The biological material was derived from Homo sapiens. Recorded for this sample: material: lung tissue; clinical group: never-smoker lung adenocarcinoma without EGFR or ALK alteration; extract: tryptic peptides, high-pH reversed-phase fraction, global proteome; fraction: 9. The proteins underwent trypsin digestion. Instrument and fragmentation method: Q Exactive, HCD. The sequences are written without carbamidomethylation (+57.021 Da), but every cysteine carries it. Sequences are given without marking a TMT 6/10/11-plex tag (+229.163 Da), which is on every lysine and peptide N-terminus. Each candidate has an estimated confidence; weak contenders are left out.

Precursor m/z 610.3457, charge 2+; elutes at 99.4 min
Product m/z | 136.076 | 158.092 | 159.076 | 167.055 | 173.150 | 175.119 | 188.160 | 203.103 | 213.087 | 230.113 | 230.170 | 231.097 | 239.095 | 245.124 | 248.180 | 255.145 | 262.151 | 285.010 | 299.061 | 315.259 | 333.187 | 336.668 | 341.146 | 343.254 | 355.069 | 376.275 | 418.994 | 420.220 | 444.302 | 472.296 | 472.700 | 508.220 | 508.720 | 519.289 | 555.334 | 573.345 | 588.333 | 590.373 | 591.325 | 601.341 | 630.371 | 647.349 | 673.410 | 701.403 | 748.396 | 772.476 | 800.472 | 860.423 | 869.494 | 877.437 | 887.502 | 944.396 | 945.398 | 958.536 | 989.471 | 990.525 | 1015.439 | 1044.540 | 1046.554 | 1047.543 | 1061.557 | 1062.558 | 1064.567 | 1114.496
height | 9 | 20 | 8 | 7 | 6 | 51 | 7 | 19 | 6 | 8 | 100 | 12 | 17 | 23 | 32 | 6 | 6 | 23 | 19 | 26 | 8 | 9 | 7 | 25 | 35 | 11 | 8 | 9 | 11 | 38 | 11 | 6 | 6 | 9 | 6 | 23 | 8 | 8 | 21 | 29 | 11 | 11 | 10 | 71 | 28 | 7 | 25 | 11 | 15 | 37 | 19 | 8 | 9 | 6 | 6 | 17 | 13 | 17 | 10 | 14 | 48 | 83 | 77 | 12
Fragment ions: 175.12: y1, 262.15: y2, 333.19: y3, 420.22: y4, 519.29: y5, 647.35: y6, 748.40: y7, 877.44: y8, 343.25: b1, 472.30: b2, 573.35: b3, 701.40: b4, 800.47: b5, 887.50: b6, 958.54: b7, 158.09: y1-NH3, 245.12: y2-NH3, 555.33: b3-H2O, 869.49: b6-H2O, 315.26: a1, 444.30: a2, 673.41: a4, 772.48: a5, 601.34: p-H2O(2+), 159.08: internal SA, 203.10: internal ET-CO, 213.09: internal ET-H2O, 230.11: internal TQ, 231.10: internal ET, 230.17: intact tag
Ranking:
#1 LETQVSASR (99%)
Modifications: only the fixed ones
Elemental formula: C48[13C]4H91N14[15N]O18
Calculated monoisotopic mass: 1218.6771 Da
Precursor mass error: -0.2 ppm
Share of listed intensity explained: 53%
Bonds covered: 8 of 8
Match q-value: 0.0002
Protein match: Laminin subunit beta-3 (LAMB3, Q13751)
Taxon: Homo sapiens